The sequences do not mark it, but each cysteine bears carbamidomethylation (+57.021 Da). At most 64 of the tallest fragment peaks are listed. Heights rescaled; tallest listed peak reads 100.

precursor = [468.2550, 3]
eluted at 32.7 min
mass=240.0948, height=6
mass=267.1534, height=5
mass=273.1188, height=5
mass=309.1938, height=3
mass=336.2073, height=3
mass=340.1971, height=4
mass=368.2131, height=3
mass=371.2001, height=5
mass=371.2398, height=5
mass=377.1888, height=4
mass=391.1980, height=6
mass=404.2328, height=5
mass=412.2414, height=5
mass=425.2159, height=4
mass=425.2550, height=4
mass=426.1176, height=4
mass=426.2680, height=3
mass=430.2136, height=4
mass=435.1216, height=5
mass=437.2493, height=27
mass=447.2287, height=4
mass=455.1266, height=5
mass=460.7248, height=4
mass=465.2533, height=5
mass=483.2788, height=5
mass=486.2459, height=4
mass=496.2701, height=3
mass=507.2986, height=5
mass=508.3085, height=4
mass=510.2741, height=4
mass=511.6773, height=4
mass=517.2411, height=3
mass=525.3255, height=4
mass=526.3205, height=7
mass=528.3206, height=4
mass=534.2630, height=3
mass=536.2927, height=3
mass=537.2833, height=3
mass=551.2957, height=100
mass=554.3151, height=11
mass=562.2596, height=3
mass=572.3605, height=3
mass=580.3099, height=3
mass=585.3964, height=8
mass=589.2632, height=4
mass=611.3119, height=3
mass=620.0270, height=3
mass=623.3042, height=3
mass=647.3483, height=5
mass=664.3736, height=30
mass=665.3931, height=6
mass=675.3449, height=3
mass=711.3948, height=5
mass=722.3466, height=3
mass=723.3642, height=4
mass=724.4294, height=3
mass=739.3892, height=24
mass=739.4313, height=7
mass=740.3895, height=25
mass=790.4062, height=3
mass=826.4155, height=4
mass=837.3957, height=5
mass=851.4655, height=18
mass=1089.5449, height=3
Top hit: KPAQGAWLNYVR - 0.90
Mods: none; Formula: C65H99N19O16; Bond coverage: 4 of 11; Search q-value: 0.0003; Residues whose order the peaks leave open: K1-Q4, G5-W7, Y10-R12
Fragment assignments: {"y3": 437.25, "y4": 551.30, "y5": 664.37, "b4": 425.26, "b7": 739.39, "y4-17": 534.26, "y5-17": 647.35, "y9-17": 1089.54, "b5-17": 465.25, "b6-17": 536.29, "a7": 711.39, "LNY internal": 391.20, "PAQGA internal": 425.22}

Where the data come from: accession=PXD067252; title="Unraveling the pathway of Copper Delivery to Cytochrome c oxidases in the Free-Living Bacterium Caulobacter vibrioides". Species: Caulobacter vibrioides NA1000. Digest: trypsin. The instrument in this experiment was timsTOF Pro.